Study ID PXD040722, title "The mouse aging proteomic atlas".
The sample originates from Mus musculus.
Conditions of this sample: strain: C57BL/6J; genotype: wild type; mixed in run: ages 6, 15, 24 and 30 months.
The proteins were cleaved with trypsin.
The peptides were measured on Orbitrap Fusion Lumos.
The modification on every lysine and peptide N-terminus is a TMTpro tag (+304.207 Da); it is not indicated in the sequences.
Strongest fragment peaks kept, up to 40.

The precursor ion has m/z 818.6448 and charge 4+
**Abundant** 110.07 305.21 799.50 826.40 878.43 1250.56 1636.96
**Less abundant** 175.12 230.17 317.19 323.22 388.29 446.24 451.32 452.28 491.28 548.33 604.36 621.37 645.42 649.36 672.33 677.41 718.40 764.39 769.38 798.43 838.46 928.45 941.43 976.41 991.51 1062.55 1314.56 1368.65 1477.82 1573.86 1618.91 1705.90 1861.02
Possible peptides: {"FGS(ph)ADNIAHLKDPM(ox)EDGPPEEAAR": 0.80, "FGS(ph)ADNIAHLKDP(ox)MEDGPPEEAAR": 0.15}
The fragments leave the site open.
Protein match: Transmembrane and coiled-coil domains protein 2 (Tmcc2, Q80W04)
Location: 433-456
Protein's organism: Mus musculus
Neutral mass: 3270.550 Da
Identified fragments under the best match: {"y1": 175.12, "y3": 317.19, "y4": 446.24, "y6": 672.33, "y7": 769.38, "y8": 826.40, "y9": 941.43, "y12": 1314.56, "b1": 452.28, "b6": 976.41, "y12-CH4SO": 1250.56, "b4-H3PO4": 649.36, "b5-H3PO4": 764.39, "b6-H3PO4": 878.43, "b7-H3PO4": 991.51, "b8-H3PO4": 1062.55, "int. KD": 548.33, "Imm-H": 110.07, "cleaved tag": 305.21}